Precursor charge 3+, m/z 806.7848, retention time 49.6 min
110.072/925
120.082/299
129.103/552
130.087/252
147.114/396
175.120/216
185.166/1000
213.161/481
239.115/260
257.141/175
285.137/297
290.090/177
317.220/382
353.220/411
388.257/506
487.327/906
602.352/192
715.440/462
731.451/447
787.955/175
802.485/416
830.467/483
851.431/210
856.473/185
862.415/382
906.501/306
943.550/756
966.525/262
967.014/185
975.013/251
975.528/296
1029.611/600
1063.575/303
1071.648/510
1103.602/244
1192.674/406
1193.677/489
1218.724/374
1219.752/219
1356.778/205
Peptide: VLGTVHTHAFHFKLDLDVAGLK
Probability: 0.99
Mods: none
Molecular formula: C113H176N30O29
Precursor error: +4.4 ppm
Share of listed intensity explained: 69%
Protein match: Amine oxidase [copper-containing] 2 (AOC2, O75106)
Protein's organism: Homo sapiens
Measured neutral mass: 2417.333 Da
Stretches of unproven order: V1-L2, G3-H6, T7-F10, G20-L21
Marked peaks: 110.072 is H immonium; 120.082 is F immonium; 129.103 is y1-H2O; 130.087 is y1-NH3; 147.114 is y1; 185.166 is a2; 213.161 is b2; 239.115 is internal HT; 257.141 is internal FH-CO; 285.137 is internal FH; 317.220 is y3; 353.220 is b4-H2O; 388.257 is y4; 487.327 is y5; 602.352 is y6; 715.440 is y7; 830.467 is y8; 906.501 is y16²⁺; 943.550 is y9; 966.525 is b17²⁺; 1063.575 is b10; 1071.648 is y10; 1103.602 is y20²⁺; 1218.724 is y11

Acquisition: The sample comes from Homo sapiens. The peptides come from proteins digested with trypsin. MS/MS fragmentation: HCD.